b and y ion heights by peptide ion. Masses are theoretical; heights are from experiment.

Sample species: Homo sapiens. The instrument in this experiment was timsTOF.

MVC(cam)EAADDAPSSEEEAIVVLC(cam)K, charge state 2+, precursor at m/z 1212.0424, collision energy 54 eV
1060.407 (999) = b10, 892.318 (751) = b8, 519.296 (723) = y4, 931.528 (623) = y8, 662.264 (617) = b6, 963.355 (545) = b9, 731.448 (539) = y6, 420.228 (489) = y3,
618.364 (489) = y5, 520.189 (475) = b4, 591.227 (439) = b5, 802.486 (354) = y7, 391.147 (340) = b3, 1060.571 (198) = y9, 1460.730 (142) = y13, 777.291 (71) = b7

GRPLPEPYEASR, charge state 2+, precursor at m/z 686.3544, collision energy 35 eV
1197.590 (999) = b11, 722.347 (786) = y6, 948.442 (752) = y8, 311.183 (730) = b3, 650.362 (517) = b6, 333.188 (449) = y3, 1039.521 (438) = b9, 851.389 (213) = y7,
1158.579 (135) = y10

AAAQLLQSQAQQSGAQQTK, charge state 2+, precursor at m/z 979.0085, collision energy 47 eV
455.261 (999) = b5, 568.345 (742) = b6, 975.485 (492) = y9, 719.368 (352) = y7, 696.404 (333) = b7, 1389.672 (271) = y13, 504.278 (257) = y4, 342.177 (238) = b4,
1046.522 (231) = y10, 847.427 (228) = y8, 982.532 (216) = b10, 1261.613 (216) = y12, 376.219 (209) = y3, 783.436 (205) = b8, 911.495 (195) = b9, 248.160 (183) = y2,
632.336 (150) = y6, 1110.590 (140) = b11, 1238.649 (136) = b12, 575.315 (126) = y5, 1174.581 (105) = y11, 1453.739 (55) = b15, 1502.756 (24) = y14, 1615.840 (21) = y15

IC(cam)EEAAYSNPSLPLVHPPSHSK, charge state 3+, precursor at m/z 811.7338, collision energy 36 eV
880.460 (999) = y16^2+, 1016.018 (544) = y19^2+, 698.391 (536) = y13^2+, 1080.540 (528) = y20^2+, 915.979 (495) = y17^2+, 674.281 (447) = b6, 603.244 (227) = b5, 798.928 (227) = y15^2+,
652.341 (187) = y6

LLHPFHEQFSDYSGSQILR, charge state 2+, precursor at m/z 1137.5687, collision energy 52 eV
461.287 (999) = b4, 364.234 (533) = b3, 923.495 (502) = y8, 760.431 (388) = y7, 874.457 (303) = b7

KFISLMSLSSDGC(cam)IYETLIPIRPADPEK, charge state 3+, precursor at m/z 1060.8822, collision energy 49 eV
739.914 (999) = y13^2+, 675.393 (836) = y12^2+, 476.287 (699) = b4, 373.208 (581) = y3, 720.411 (418) = b6, 1209.618 (272) = b11, 1404.719 (100) = b25^2+

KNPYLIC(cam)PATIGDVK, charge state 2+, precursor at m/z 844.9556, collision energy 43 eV
960.482 (999) = y9, 800.451 (889) = y8, 632.361 (742) = y6, 889.460 (742) = b7, 418.230 (669) = y4, 986.513 (578) = b8, 531.314 (513) = y5, 1057.550 (495) = b9,
340.198 (477) = b3, 1158.598 (422) = b10, 729.429 (376) = b6, 1073.566 (358) = y10, 616.345 (247) = b5

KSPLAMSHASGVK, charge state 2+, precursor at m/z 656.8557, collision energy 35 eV
887.440 (999) = y9, 426.271 (966) = b4, 461.272 (955) = y5, 923.477 (922) = b9, 598.331 (900) = y6, 313.187 (856) = b3, 715.381 (670) = b7, 1097.577 (637) = y11,
1000.524 (626) = y10, 1184.609 (549) = y12, 685.363 (494) = y7, 816.403 (351) = y8

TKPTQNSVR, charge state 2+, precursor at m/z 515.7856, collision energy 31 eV
801.421 (999) = y7, 704.369 (565) = y6, 603.321 (361) = y5, 475.262 (353) = y4, 757.384 (344) = b7, 670.352 (255) = b6

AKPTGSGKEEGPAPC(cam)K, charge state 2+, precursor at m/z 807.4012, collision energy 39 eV
200.139 (999) = b2, 398.240 (861) = b4, 475.233 (689) = y4, 307.143 (603) = y2, 404.196 (465) = y3, 629.308 (396) = y6, 1216.563 (284) = y12

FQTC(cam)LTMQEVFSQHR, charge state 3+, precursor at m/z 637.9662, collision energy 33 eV
674.337 (999) = y5, 276.134 (705) = b2, 527.268 (465) = y4, 768.358 (452) = y12^2+, 440.236 (342) = y3, 773.405 (294) = y6, 818.882 (294) = y13^2+, 902.448 (294) = y7

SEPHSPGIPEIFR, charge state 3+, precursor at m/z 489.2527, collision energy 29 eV
564.314 (999) = y4, 661.367 (797) = y5, 625.338 (758) = y11^2+, 322.187 (751) = y2, 331.187 (738) = y5^2+, 435.271 (607) = y3, 576.812 (594) = y10^2+, 805.384 (568) = b8,
451.194 (555) = b4, 635.278 (542) = b6, 774.451 (529) = y6, 692.300 (522) = b7, 538.226 (392) = b5, 1015.557 (209) = y9, 928.525 (137) = y8